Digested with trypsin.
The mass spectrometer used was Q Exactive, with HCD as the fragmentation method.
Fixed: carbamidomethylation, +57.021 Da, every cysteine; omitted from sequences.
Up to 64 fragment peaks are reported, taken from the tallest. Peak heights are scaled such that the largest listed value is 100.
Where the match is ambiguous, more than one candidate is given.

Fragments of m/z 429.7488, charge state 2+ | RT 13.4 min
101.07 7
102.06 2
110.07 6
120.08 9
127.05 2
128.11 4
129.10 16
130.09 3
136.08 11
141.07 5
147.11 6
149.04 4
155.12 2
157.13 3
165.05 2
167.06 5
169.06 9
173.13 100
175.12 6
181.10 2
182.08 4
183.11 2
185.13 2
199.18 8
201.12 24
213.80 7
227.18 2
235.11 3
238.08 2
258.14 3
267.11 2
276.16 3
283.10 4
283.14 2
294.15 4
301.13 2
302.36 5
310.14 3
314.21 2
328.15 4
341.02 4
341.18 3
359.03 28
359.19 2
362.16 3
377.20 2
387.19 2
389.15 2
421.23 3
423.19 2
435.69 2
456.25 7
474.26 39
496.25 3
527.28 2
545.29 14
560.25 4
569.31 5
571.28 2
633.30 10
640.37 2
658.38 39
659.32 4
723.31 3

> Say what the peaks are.
y1 147.11
y2 276.16
y3 377.20
y4 474.26
y5 545.29
y6 658.38
b2 201.12
b3 314.21
y1-H2O 129.10
y1-NH3 130.09
y2-H2O 258.14
y3-H2O 359.19
y4-H2O 456.25
y5-H2O 527.28
y6-H2O 640.37
b2-H2O 183.11
a2 173.13
int. LA-CO 157.13
int. LA 185.13
int. PTE-H2O 310.14
int. PTE 328.15
Imm-E 102.06

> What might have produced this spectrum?
TVLAPTEK
ID confidence: secure